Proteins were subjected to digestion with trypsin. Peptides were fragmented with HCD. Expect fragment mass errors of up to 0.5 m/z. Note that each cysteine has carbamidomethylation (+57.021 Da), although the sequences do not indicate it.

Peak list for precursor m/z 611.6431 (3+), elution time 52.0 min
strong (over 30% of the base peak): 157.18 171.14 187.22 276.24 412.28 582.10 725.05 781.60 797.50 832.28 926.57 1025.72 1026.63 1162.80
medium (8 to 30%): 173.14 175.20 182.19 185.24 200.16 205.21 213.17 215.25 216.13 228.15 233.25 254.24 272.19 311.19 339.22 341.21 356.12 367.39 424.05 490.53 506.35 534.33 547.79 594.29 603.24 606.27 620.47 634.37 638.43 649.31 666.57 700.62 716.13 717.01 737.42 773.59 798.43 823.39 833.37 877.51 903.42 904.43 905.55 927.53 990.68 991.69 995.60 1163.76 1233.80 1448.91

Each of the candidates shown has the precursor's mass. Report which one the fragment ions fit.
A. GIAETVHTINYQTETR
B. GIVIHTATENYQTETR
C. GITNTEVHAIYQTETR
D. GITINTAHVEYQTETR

Best fit: D
The b and y ions that match come to 7 for A, 8 for B, 9 for C and 16 for D.

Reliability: very strong, 99%
Peak assignments: y14++ 832.28, y7 926.57, y8 1025.72, y12++ 725.05, y9 1162.80, b2 171.14, y10+++ 412.28, y6 797.50, y13++ 781.60, y9++ 582.10, y8 iso1 1026.63, y2 276.24, y1-H2O 157.18, y9 iso1 1163.76, y7 iso1 927.53, y12-H2O++ 716.13, b3 272.19, y6 iso1 798.43, y4 506.35, y1 175.20, y10 1233.80, y5 634.37, b4-H2O 367.39, y12 1448.91